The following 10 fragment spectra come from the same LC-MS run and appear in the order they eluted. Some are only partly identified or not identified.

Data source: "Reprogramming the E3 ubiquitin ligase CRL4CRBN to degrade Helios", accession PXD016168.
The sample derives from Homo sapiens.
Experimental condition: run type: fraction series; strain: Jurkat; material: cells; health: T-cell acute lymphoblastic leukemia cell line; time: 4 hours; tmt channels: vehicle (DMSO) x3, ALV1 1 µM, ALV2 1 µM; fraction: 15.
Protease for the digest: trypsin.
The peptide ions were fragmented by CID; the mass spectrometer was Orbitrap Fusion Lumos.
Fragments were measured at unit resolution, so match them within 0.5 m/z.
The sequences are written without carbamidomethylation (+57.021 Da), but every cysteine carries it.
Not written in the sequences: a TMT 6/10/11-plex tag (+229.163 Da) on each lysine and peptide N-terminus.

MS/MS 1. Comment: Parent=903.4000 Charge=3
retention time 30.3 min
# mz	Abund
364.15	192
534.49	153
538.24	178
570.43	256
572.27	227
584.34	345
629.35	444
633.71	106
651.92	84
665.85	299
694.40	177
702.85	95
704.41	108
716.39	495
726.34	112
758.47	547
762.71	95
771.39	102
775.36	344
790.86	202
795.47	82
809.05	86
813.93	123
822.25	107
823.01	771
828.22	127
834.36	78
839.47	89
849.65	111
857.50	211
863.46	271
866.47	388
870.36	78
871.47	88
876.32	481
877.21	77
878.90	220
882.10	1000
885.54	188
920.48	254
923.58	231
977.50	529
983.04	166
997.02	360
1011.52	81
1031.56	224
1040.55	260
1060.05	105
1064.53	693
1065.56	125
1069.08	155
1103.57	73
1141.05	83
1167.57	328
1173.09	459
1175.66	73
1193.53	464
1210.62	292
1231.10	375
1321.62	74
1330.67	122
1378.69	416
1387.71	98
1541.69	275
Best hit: Q(-nh3)DHPSSM(ox)GVYGQESGGFSGPGENR
Chance of being right: 0.65
Fragment matches:
572.27  y5
584.34  b9++
629.35  y6
665.85  b10++
694.40  b11++
716.39  y7
758.47  b12++
771.39  y15++
813.93  b13-H2O++
823.01  b13++
849.65  y17++
857.50  b14-H2O++
863.46  y8
866.47  b14++
920.48  y9
923.58  b16++
977.50  y10
997.02  b17++
1011.52  b7
1031.56  b18-H2O++
1040.55  b18++ or a8
1060.05  b19-H2O++
1064.53  y11
1065.56  y11 isotope
1069.08  b19++
1167.57  b9
1193.53  y12
1210.62  b22++
1321.62  y13
1330.67  b10
1378.69  y14
1387.71  b11
1541.69  y15

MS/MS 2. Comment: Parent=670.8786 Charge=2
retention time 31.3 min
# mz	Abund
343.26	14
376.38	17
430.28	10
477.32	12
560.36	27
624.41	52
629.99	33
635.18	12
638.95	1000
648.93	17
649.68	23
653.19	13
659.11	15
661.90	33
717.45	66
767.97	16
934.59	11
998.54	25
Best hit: LSTADM(ox)TK
Chance of being right: 0.90
Mods: oxidation on M6
Chemical formula: C51[13C]8H103N11[15N]2O19S
Theoretical neutral mass: 1339.7423 Da
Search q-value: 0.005
Species: Homo sapiens
Cleavage: one end was not made by the enzyme
Fragment matches:
343.26  b1
376.38  y1
430.28  b2
477.32  y2
624.41  y3
661.90  p-H2O++
717.45  b5
998.54  y7

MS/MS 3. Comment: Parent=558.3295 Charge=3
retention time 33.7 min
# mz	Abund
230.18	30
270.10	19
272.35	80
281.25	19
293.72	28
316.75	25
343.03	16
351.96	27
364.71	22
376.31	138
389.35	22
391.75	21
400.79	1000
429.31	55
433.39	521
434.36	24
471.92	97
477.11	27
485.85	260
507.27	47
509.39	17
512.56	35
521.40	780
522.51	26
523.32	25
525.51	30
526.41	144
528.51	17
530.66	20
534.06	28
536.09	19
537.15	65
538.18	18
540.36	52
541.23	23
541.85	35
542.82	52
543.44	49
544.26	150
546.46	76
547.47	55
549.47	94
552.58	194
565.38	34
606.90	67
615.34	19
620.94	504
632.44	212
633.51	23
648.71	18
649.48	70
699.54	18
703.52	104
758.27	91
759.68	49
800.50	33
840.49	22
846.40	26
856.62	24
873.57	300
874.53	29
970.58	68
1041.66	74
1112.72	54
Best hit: RAEVN(deam)GLAAQGK
Chance of being right: 0.99
Mods: deamidation on N5
Chemical formula: C66[13C]8H127N19[15N]2O22
Theoretical neutral mass: 1671.9674 Da
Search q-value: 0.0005
Species: Homo sapiens
Fragment matches:
293.72  b3++
316.75  y4++
376.31  y1
400.79  b5++
433.39  y2
434.36  y2 isotope
485.85  b7++
521.40  b8++
543.44  y3-H2O
544.26  y9++
552.58  p-H2O+++
620.94  b10++
632.44  y4
633.51  y4 isotope
649.48  b11++
703.52  y5
800.50  b5
840.49  b6-NH3
873.57  y7
874.53  y7 isotope
970.58  b7
1041.66  b8
1112.72  b9

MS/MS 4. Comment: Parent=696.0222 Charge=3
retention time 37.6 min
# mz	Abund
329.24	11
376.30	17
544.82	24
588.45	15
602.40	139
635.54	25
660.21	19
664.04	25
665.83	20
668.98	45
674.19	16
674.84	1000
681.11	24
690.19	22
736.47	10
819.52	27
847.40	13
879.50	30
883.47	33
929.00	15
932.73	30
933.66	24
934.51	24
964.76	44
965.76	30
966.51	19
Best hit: VLTNCRDDM(ox)TCVK
Chance of being right: 0.90
Mods: oxidation on M9
Chemical formula: C79[13C]8H150N22[15N]2O28S3
Theoretical neutral mass: 2085.0423 Da
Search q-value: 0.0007
Species: Homo sapiens
Cleavage: one end was not made by the enzyme
Fragment matches:
544.82  b7++
602.40  b8++
690.19  p-H2O+++
879.50  y12++
883.47  y5

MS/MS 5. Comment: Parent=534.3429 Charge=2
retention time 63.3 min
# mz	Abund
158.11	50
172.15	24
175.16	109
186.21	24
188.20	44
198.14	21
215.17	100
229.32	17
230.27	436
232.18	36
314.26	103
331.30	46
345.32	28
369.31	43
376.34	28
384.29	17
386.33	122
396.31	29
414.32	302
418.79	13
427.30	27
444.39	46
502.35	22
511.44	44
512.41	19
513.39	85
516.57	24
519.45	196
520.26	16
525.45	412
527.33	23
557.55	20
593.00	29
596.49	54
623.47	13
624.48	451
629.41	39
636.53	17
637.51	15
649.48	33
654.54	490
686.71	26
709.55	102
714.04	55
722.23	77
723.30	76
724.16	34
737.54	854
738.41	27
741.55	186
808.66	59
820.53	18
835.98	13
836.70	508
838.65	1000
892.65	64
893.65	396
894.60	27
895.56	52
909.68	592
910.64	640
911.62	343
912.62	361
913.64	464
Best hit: PSPLLVGR
Chance of being right: 0.99
Mods: only the fixed ones
Chemical formula: C46[13C]4H87N12[15N]O12
Theoretical neutral mass: 1066.6702 Da
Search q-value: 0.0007
Fragment matches:
158.11  y1-NH3
175.16  y1
215.17  y2-NH3
232.18  y2
314.26  y3-NH3
331.30  y3
386.33  a2
396.31  b2-H2O
414.32  b2
427.30  y4-NH3
444.39  y4
511.44  b3
512.41  b3 isotope
525.45  p-H2O++
596.49  a4
624.48  b4
654.54  y6
709.55  a5
737.54  b5
738.41  b5 isotope
741.55  y7
808.66  a6
836.70  b6
893.65  b7
894.60  b7 isotope

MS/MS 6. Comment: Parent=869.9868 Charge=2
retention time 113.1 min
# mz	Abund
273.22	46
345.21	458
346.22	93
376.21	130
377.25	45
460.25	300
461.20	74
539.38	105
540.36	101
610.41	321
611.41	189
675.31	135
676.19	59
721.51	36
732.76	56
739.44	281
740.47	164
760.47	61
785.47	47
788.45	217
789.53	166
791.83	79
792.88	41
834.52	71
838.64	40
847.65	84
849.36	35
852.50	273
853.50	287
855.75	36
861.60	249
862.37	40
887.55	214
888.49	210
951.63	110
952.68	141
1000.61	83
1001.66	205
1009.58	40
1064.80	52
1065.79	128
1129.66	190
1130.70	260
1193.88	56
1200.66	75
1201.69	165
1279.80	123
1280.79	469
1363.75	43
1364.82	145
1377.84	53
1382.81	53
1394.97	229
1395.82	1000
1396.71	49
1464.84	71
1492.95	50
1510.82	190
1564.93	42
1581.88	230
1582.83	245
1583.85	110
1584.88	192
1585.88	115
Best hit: N(deam)DSQLVIEAYK
Chance of being right: 0.98
Mods: deamidation on N1
Chemical formula: C72[13C]8H129N15[15N]2O25
Theoretical neutral mass: 1737.9555 Da
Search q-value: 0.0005
Species: Homo sapiens
Fragment matches:
345.21  b1
376.21  y1
377.25  y1 isotope
460.25  b2
461.20  b2 isotope
539.38  y2
610.41  y3
675.31  b4
676.19  b4 isotope
721.51  y4-H2O
739.44  y4
740.47  y4 isotope
760.47  a5
788.45  b5
834.52  y5-H2O
852.50  y5
887.55  b6
951.63  y6
1000.61  b7
1064.80  y7
1129.66  b8
1200.66  b9
1279.80  y9
1363.75  b10
1377.84  y10-NH3
1394.97  y10

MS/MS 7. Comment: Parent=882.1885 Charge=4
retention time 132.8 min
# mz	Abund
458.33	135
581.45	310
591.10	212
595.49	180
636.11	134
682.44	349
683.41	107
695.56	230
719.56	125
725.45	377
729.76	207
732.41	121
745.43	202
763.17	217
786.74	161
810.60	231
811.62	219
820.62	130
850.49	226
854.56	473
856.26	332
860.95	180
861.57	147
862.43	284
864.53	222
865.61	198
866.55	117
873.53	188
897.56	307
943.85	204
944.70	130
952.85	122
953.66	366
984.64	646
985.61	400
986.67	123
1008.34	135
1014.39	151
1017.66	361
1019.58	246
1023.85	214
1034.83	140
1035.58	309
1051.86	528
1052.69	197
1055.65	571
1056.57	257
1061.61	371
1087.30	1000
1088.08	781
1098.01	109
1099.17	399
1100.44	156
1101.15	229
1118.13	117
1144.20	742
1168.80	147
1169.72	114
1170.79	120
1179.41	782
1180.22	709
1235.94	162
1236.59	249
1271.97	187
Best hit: NITSTDSSYQMYHQSEALALASSQSHLLGR at M+1
Chance of being right: 0.45
Competing matches: NITSTDSSYQ(deam)MYHQSEALALASSQSHLLGR (0.20); N(deam)ITSTDSSYQMYHQSEALALASSQSHLLGR (0.20); NITSTDSSYQMYHQ(deam)SEALALASSQSHLLGR (0.15)
The extra dalton could be deamidation or an isotope peak.
Species: Homo sapiens
Fragment matches (best match):
458.33  y4
595.49  y5
682.44  y6
683.41  y6 isotope
810.60  y7
820.62  y16++
861.57  b6
897.56  y8
984.64  y9
985.61  y9 isotope
1034.83  y19++
1035.58  b8
1051.86  b16++
1055.65  y10
1056.57  y10 isotope
1087.30  b17++
1100.44  y20++
1168.80  y11
1169.72  y11 isotope
1179.41  b19++
1235.94  b20++

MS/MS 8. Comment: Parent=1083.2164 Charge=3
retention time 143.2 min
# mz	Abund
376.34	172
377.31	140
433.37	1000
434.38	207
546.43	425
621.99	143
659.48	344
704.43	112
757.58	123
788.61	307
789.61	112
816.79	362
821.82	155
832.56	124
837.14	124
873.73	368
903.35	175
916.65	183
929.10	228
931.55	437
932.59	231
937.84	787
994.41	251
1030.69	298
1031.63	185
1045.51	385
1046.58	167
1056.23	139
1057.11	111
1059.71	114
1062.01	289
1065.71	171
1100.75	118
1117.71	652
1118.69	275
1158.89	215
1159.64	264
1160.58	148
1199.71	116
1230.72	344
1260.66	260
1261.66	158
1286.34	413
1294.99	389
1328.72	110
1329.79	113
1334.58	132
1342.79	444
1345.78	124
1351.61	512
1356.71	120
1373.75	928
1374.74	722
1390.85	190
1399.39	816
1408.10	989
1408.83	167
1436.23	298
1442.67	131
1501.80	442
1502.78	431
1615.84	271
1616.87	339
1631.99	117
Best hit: FPDDQVNNTIQNGGGDDLSNQELIGK at M+1
Chance of being right: 0.70
Competing matches: FPDDQVNNTIQN(deam)GGGDDLSNQELIGK (0.25)
The extra dalton could be deamidation or an isotope peak.
Species: Homo sapiens
Fragment matches (best match):
376.34  y1
433.37  y2
434.38  y2 isotope
546.43  y3
659.48  y4
704.43  b4
788.61  y5
789.61  y5 isotope
816.79  y14++
832.56  b5
837.14  b13++
873.73  y15++
916.65  y6
931.55  b6
932.59  b6 isotope
937.84  y16++
994.41  y17++
1030.69  y7
1031.63  y7 isotope
1045.51  b7
1046.58  b7 isotope
1065.71  b18++
1117.71  y8
1118.69  y8 isotope
1158.89  y20++
1159.64  b8
1160.58  b8 isotope
1230.72  y9
1260.66  b9
1261.66  b9 isotope
1294.99  b22++
1328.72  y10-NH3
1329.79  y23++
1345.78  y10
1351.61  b23++
1356.71  b10-NH3
1373.75  b10
1374.74  b10 isotope
1408.10  b24++
1501.80  b11
1502.78  b11 isotope
1615.84  b12
1616.87  b12 isotope
1631.99  y14

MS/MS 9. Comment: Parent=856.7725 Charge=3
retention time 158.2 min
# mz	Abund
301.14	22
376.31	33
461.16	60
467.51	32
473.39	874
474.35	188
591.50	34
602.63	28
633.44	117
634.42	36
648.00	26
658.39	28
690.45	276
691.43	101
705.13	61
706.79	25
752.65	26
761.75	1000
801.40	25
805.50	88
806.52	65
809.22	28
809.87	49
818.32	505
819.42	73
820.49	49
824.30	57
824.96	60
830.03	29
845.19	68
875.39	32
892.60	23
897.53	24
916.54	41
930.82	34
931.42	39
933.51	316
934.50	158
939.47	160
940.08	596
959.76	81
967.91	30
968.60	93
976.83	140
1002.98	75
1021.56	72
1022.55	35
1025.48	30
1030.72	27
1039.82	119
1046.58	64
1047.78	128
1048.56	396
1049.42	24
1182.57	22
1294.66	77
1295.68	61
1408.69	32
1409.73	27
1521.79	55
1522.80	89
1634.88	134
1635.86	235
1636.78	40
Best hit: VNNTFSECLNLINEGCPK at M+1
Chance of being right: 0.85
Competing matches: VNNTFSECLN(deam)LINEGCPK (0.10)
The extra dalton could be deamidation or an isotope peak.
Mods: only the fixed ones
Chemical formula: C104[13C]8H181N27[15N]2O35S2
Theoretical neutral mass: 2566.2925 Da
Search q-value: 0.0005
Species: Homo sapiens
Fragment matches (best match):
376.31  y1
473.39  y2
474.35  y2 isotope
633.44  y3
634.42  y3 isotope
648.00  b9++
658.39  b4
690.45  y4
691.43  y4 isotope
705.13  b10++
761.75  b11++
801.40  y5-H2O
805.50  b5
818.32  b12++
892.60  b6
916.54  y6-NH3
933.51  y6
934.50  y6 isotope
939.47  b14++
1021.56  b7
1022.55  b7 isotope
1046.58  y7
1047.78  b16++
1294.66  b9
1295.68  b9 isotope
1408.69  b10
1409.73  b10 isotope
1521.79  b11
1634.88  b12

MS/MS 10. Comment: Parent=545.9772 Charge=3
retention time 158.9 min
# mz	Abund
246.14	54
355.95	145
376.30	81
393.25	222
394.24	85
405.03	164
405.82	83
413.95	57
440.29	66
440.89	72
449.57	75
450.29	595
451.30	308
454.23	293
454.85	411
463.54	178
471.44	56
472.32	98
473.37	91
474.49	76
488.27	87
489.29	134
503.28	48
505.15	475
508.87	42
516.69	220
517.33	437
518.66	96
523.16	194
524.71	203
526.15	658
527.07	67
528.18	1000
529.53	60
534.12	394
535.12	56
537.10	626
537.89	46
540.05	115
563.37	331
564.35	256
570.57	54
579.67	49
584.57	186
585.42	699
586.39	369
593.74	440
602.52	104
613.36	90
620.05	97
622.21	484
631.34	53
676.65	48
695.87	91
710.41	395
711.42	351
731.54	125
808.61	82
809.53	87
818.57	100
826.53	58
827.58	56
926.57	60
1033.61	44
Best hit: ELLPGSVM(ox)LGFAR at M+1
Chance of being right: 0.99
Mods: oxidation on M8
Chemical formula: C71[13C]4H124N17[15N]O20S
Theoretical neutral mass: 1633.9065 Da
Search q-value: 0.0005
Species: Homo sapiens
Fragment matches:
246.14  y2
355.95  y6++
376.30  y3-NH3
393.25  y3
405.03  b6-H2O++ or y7++
413.95  b6++
450.29  y4
454.23  b2-H2O or b7-H2O++
463.54  b7++
472.32  b2
526.15  y10++
537.10  b8++
540.05  p-H2O+++
563.37  y5
584.57  b9-H2O++
585.42  b3
593.74  b9++
622.21  b10++
695.87  b11++
710.41  y6
809.53  y7
826.53  b6
1033.61  y10-NH3